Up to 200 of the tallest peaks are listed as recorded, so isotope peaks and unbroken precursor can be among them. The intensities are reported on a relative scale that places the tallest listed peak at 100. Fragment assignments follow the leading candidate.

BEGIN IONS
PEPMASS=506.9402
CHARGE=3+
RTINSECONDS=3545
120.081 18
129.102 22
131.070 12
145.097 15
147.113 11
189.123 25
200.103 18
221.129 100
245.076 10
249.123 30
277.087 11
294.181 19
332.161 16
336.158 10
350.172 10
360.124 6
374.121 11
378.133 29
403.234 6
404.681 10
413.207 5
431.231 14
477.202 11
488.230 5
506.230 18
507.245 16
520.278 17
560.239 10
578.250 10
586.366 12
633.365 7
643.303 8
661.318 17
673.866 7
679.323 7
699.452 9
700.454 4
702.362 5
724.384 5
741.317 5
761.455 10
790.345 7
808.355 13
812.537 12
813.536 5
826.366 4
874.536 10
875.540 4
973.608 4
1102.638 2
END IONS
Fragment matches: Imm-F at 120.081, y1-18 at 129.102, a2 at 145.097, y1 at 147.113, y2 at 294.181, int. DEE at 374.121, y4 at 520.278, y5 at 633.365, y11^2+ at 673.866, y12^2+ at 724.384, y6 at 761.455, y7 at 874.536, y7 13C at 875.540, y8 at 973.608, y9 at 1102.638
Leading candidate: ATDEEVIKLPEFK, 99%
Mods: none
Elemental formula: C69H111N15O23
Monoisotopic mass: 1517.7977 Da
Precursor mass error: +0.7 ppm
Share of listed intensity explained: 25%

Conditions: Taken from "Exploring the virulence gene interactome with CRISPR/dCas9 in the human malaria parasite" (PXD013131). Material from Plasmodium falciparum 3D7 was analysed. The study identifies proteins associated with var virulence gene regulatory elements in Plasmodium falciparum by targeting a tagged, catalytically inactive Cas9 to var promoters or introns, cross-linking, and immunoprecipitating chromatin for label-free proteomics. A non-targeted dCas9 strain served as background control, with replicate immunoprecipitations per strain. Formaldehyde cross-linked ring-stage parasites, nuclear chromatin sonicated, anti-HA immunoprecipitation of dCas9-3HA, on-bead trypsin/LysC digestion, C18 StageTip desalting; nanoLC-MS/MS data-dependent label-free on Q Exactive HF-X. The sample: strain: 3D7. Digestion enzyme: trypsin. Instrument = Q Exactive HF-X; fragmentation = HCD.